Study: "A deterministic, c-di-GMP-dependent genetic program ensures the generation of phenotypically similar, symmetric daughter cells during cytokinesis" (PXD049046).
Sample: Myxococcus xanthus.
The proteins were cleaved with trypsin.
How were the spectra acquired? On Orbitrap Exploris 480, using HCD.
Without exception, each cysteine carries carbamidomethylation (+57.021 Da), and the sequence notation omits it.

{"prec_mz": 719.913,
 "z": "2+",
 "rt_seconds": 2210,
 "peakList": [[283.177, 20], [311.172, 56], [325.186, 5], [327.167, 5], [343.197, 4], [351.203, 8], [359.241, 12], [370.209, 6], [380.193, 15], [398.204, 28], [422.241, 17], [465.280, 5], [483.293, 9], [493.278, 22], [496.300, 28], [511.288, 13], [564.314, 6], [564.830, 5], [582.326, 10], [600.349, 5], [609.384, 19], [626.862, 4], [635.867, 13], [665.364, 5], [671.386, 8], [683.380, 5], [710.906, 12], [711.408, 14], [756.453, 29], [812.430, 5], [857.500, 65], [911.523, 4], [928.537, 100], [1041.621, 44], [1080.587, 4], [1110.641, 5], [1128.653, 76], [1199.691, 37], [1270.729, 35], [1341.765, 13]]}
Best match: GISGVPAEGQVRIR
Probability: 0.30
Alternative assignments: AAVVRREGPSGLAR, probability 0.20
Another sequence also explains some of the peaks.
Measured neutral mass: 1437.811 Da
Peak labels under the best match: 928.537 -> y8, 857.500 -> y7, 493.278 -> b6-H2O, 711.408 -> p-NH3²⁺, 511.288 -> b6, 710.906 -> p-H2O²⁺, 582.326 -> b7, 483.293 -> a6, 564.314 -> b7-H2O, 325.186 -> GVPA internal, 911.523 -> y8-NH3